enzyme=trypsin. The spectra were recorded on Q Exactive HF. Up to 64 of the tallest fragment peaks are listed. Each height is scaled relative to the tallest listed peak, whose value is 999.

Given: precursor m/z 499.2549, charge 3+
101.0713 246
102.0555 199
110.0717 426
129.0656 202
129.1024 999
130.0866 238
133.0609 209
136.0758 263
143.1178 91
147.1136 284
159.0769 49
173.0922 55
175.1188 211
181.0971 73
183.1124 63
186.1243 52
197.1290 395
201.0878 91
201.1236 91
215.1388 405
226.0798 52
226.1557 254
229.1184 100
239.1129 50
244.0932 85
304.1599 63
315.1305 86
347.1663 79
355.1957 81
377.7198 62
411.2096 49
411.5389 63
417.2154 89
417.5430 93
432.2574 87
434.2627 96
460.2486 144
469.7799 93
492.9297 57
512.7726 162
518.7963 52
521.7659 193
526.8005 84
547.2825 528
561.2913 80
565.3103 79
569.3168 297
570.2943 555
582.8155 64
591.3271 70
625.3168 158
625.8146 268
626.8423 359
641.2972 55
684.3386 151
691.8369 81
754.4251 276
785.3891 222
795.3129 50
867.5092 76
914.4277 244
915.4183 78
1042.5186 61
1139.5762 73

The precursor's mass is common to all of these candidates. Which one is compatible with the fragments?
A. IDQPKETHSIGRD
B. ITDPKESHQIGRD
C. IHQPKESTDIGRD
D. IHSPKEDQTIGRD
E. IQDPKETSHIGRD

It's A: IDQPKETHSIGRD. The number of matched b and y ions is 12 for A, 4 for B, 3 for C, 4 for D and 10 for E.

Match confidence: 99%
Fragment assignments:
m/z 347.1663: y3
m/z 460.2486: y4
m/z 547.2825: y5
m/z 684.3386: y6
m/z 785.3891: y7
m/z 914.4277: y8
m/z 1042.5186: y9
m/z 521.7659: y9^2+
m/z 1139.5762: y10
m/z 570.2943: y10^2+
m/z 691.8369: y12^2+
m/z 229.1184: b2
m/z 561.2913: y10-H2O^2+
m/z 625.3168: y11-H2O^2+
m/z 625.8146: y11-NH3^2+
m/z 201.1236: a2
m/z 355.1957: int(PKE)
m/z 101.0713: Imm-Q
m/z 102.0555: Imm-E
m/z 110.0717: Imm-H